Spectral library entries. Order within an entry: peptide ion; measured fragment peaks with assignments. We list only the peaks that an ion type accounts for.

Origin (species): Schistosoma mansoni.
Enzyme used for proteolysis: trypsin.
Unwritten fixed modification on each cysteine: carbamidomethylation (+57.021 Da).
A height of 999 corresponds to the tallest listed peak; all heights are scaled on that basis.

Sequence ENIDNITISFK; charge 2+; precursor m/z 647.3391
102.055 403 a_1
120.081 551 imm(F)
129.102 539 y_1-H2O
130.086 352 y_1-NH3
147.113 730 y_1
216.098 170 a_2
226.082 772 b_2-H2O
227.065 94 b_2-NH3
244.092 654 b_2
276.172 71 y_2-H2O
284.161 117 TIS-H2O internal
294.180 389 y_2
302.170 87 TIS internal
329.182 71 a_3
339.166 157 b_3-H2O
343.161 311 NID internal
381.212 999 y_3
444.207 195 DNIT internal
454.190 81 b_4-H2O
455.177 72 b_4-NH3
494.300 314 y_4
595.346 614 y_5
708.426 174 y_6
822.466 235 y_7
920.466 77 y_8-NH3
937.496 518 y_8
1050.575 76 y_9
Certainty: 99%

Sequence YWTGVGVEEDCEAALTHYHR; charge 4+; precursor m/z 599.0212
175.119 527 y_1
197.129 74 LT-H2O internal
201.124 121 VE-CO internal
215.139 74 LT internal
229.119 96 VE internal
258.145 91 TGV internal
262.085 40 CE-CO internal
276.066 48 DC internal
290.081 163 CE internal
312.179 243 y_2
322.156 139 a_2
350.151 118 b_2
361.118 85 CEA internal
405.109 81 EDC internal
432.155 69 CEAA internal
475.243 436 y_3
476.146 70 DCEA internal
612.300 840 y_4
636.313 163 a_6
646.302 473 b_6-H2O
664.310 353 b_6
713.350 999 y_5
745.374 108 b_7-H2O
826.429 825 y_6
897.472 643 y_7
968.504 559 y_8
1097.550 159 y_9
Certainty: 99%

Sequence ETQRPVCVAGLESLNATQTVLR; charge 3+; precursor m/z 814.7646
169.132 34 PV-CO internal
171.113 64 VA internal
173.128 47 SL-CO internal
175.119 128 y_1
183.113 23 SL-H2O internal
197.129 27 PV internal
199.072 37 ES-H2O internal
201.123 17 SL internal
213.087 21 b_2-H2O
217.082 25 ES internal
228.134 41 LN internal
230.114 20 TQ internal
232.112 25 VC-CO internal
242.150 26 AGL internal
243.134 35 LE internal
260.106 27 VC internal
288.203 76 y_2
300.156 12 GLE internal
331.143 19 CVA internal
341.145 11 b_3-H2O
357.159 18 PVC internal
371.191 12 AGLE internal
387.189 12 GLES internal
387.272 54 y_3
488.319 129 y_4
497.246 29 b_4-H2O
515.257 70 b_4
599.352 21 y_5-NH3
616.377 128 y_5
683.380 23 a_6
693.366 85 b_6-H2O
711.379 70 b_6
717.425 370 y_6
788.462 396 y_7
853.399 56 b_7-H2O
871.410 99 b_7
884.493 37 y_8-H2O
885.482 106 y_8-NH3
902.505 999 y_8
942.483 115 a_8
952.464 42 b_8-H2O
970.475 221 b_8
998.562 22 y_9-NH3
1013.522 107 a_9
1015.591 269 y_9
1023.504 24 b_9-H2O
1041.515 333 b_9
1070.538 44 a_10
1080.524 91 b_10-H2O
1084.611 13 y_10-H2O
1085.596 94 y_10-NH3
1098.536 724 b_10
1102.621 567 y_10
1183.625 151 a_11
1211.625 229 b_11
1231.665 355 y_11
1312.669 70 a_12
1340.663 124 b_12
1344.748 13 y_12
1383.747 11 y_13-H2O
1384.738 48 y_13-NH3
1401.766 153 y_13
1409.681 113 b_13-H2O
1427.691 69 b_13
1472.802 29 y_14
1512.787 13 a_14
1540.781 12 b_14
Certainty: 99%

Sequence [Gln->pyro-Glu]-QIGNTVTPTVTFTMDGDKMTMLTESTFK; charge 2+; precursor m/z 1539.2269
216.097 32 NT internal
225.123 22 b_2
255.109 17 GNT-H2O internal
273.119 23 GNT internal
282.146 35 b_3
294.181 40 y_2
302.172 95 TVT internal
368.192 50 a_4
395.230 33 y_3
396.188 100 b_4
399.223 34 TVTP internal
479.225 999 b_5-H2O
482.262 178 y_4
497.236 909 b_5
546.290 26 PTVTF internal
578.292 308 b_6-H2O
596.306 117 b_6
611.304 36 y_5
679.339 147 b_7-H2O
680.330 172 b_7-NH3
697.351 425 b_7
712.354 147 y_6
825.435 127 y_7
956.473 94 y_8
1057.522 93 y_9
1188.557 80 y_10
1316.655 172 y_11
1488.699 492 y_13
1603.723 82 y_14
1734.765 53 y_15
1835.810 254 y_16
1982.877 121 y_17
2083.932 260 y_18
2363.067 102 y_21-H2O
2381.116 591 y_21
2482.119 114 y_22
Certainty: 99%